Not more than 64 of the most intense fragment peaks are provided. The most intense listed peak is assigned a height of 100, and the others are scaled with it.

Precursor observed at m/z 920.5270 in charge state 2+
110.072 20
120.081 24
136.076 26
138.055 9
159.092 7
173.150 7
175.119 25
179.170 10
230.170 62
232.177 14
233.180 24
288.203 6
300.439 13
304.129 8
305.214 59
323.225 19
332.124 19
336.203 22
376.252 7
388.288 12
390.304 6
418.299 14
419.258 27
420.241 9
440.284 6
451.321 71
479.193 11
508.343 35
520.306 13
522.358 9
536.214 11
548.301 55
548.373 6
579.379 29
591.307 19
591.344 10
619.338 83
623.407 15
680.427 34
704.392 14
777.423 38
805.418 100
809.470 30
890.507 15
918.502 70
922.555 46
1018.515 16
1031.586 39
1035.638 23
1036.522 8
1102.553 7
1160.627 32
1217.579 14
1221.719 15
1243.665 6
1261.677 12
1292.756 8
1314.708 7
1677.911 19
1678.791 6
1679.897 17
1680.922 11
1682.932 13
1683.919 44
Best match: [+304.2071]-NEAWILETAGK[+304.2071]
ID confidence: 99%
PTMs: a TMTpro tag on the N-terminus and a TMTpro tag on K11; Chemical formula: C71[13C]14H136N16[15N]4O24; Theoretical neutral mass: 1839.0387 Da; Precursor mass error: +0.4 ppm; Matched intensity: 59%; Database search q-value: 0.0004; From protein: Secernin-3 (SCRN3, Q0VDG4); Protein's organism: Homo sapiens; Precursor neutral mass: 1839.039 Da; Order taken from the database: none
Peak labels: 451.321 is y(1), 508.343 is y(2), 579.379 is y(3), 680.427 is y(4), 809.470 is y(5), 922.555 is y(6), 1035.638 is y(7), 1221.719 is y(8), 1292.756 is y(9), 419.258 is b(1), 548.301 is b(2), 619.338 is b(3), 805.418 is b(4), 918.502 is b(5), 1031.586 is b(6), 1160.627 is b(7), 1261.677 is b(8), 1243.665 is b(8)-H2O, 1314.708 is b(9)-H2O, 520.306 is a(2), 591.344 is a(3), 777.423 is a(4), 890.507 is a(5), 159.092 is immonium W, 305.214 is intact tag

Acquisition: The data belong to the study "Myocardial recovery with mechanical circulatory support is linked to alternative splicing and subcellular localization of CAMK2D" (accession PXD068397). The material is from Homo sapiens. Digestion was done with trypsin. Which instrument? Q Exactive HF-X. Fragment peaks have been charge-reduced to 1+ wherever their charge could be determined.